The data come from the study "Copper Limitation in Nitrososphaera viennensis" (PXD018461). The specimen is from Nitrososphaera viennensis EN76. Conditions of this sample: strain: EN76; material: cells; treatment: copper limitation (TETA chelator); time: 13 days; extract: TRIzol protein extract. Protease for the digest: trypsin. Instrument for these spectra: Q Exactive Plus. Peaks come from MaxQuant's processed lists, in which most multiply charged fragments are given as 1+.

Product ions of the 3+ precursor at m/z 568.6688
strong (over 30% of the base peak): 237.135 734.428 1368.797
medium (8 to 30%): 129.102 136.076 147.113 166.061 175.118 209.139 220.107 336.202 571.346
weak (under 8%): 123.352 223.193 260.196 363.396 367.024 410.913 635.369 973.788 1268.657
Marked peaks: 237.135 (b2), 1368.797 (y13), 734.428 (y14++), 209.139 (a2), 336.202 (b3), 175.118 (y1), 635.369 (y12++)
Likeliest peptide: VHVVGTAIRPSGLIER - fairly high, 90%
Modifications: none
Error: +0.2 ppm
Matched intensity: 62%
Bonds covered: 4 of 15
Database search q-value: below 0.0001
Measured neutral mass: 1702.985 Da